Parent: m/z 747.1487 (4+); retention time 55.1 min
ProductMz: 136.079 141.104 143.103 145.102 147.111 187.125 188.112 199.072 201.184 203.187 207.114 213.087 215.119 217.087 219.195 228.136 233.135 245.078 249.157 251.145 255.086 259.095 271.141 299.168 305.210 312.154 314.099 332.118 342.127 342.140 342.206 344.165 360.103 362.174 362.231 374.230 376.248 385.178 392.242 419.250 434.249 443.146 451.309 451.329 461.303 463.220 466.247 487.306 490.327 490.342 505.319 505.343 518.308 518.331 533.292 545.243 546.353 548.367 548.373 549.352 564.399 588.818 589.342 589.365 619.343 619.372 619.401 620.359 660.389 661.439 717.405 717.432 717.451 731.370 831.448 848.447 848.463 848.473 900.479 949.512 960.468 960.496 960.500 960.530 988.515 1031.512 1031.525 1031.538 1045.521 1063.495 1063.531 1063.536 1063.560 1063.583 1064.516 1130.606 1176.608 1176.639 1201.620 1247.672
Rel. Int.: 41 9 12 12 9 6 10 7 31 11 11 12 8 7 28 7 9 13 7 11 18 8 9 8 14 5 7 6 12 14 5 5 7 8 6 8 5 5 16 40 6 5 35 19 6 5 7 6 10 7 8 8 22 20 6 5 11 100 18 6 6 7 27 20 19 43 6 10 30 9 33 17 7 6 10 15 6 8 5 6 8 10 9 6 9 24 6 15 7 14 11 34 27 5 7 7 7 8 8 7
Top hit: (itraq8)-NVAAGMTGGLAYILDEDDTLIPK(itraq8) (0.99)
Chemical formula: C118[13C]14H217N31[15N]2O42S
Theoretical neutral mass: 2984.5990 Da
Error: -11.1 ppm
Bonds covered: 11 of 22
Interpreted peaks: b1 at 419.250; y6-NH3++ at 487.306; a2 at 490.327; b2 at 518.331; y2 at 548.373; b3 at 589.365; b4 at 660.389; b5 at 717.432; b6-NH3 at 831.448; b6 at 848.463; b7 at 949.512; b8-H2O at 988.515; b9 at 1063.560; b10 at 1176.639; b11 at 1247.672

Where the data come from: Sample: Arachis hypogaea. Sample conditions: run type: fraction series; material: shell; extract: high-pH reversed-phase peptide fraction; itraq channels: mixed treatment conditions. Protease for the digest: trypsin. Data were collected on TripleTOF 5600.